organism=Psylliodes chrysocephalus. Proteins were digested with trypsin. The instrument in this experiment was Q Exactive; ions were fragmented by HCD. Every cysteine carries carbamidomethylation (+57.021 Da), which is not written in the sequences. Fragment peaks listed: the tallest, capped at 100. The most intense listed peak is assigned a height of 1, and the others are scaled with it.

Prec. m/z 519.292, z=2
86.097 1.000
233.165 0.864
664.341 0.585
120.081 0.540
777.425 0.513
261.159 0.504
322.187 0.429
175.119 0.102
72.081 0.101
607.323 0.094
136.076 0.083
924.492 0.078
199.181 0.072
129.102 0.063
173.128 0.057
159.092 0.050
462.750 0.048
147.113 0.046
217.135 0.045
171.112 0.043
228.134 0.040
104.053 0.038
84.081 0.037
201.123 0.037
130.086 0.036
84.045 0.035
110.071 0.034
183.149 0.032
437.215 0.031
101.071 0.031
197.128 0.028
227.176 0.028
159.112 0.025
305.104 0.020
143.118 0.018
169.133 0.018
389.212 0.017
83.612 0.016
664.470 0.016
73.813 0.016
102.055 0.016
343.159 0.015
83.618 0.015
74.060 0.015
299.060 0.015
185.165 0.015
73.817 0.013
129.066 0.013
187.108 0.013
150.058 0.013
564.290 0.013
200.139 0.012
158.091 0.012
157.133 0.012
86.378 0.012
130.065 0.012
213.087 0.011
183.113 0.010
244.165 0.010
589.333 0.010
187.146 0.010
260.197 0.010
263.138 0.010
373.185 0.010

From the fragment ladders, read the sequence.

The precursor at m/z 519.292, charge 2+, has a neutral mass of 1036.569 Da.

From the C-terminus, the y series, with water plus one proton (19.018) as its origin:
y1 175.119: +156.101 = R
y2 322.187: +147.068 = F
y3 437.215: +115.028 = D
y5 607.323: +170.108 = a gap (could be A + V, or G + L/I, in either order)
y6 664.341: +57.018 = G
y7 777.425: +113.084 = L/I
y8 924.492: +147.067 = F
Between the last y ion and the whole peptide (MH+): 113.08 = L/I

Result: LFLG[gap 170.108]DFR, incomplete where a mass is shown. Any L could be I.

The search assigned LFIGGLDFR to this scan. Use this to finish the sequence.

GL accounts for the 170.108 gap (calc. 170.106).
Total: 1036.571 Da calculated, 1036.569 Da from the precursor.

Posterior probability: 0.99
Fragment assignments: 86.10 [imm. L/I]; 120.08 [imm. F]; 143.12 [internal IG-CO]; 158.09 [y1-NH3]; 171.11 [internal IG]; 175.12 [y1]; 228.13 [internal IGG]; 233.17 [a2]; 261.16 [b2]; 322.19 [y2]; 343.16 [internal GGLD]; 389.21 [y7²⁺]; 437.22 [y3]; 462.75 [y8²⁺]; 607.32 [y5]; 664.34 [y6]; 777.43 [y7]; 924.49 [y8]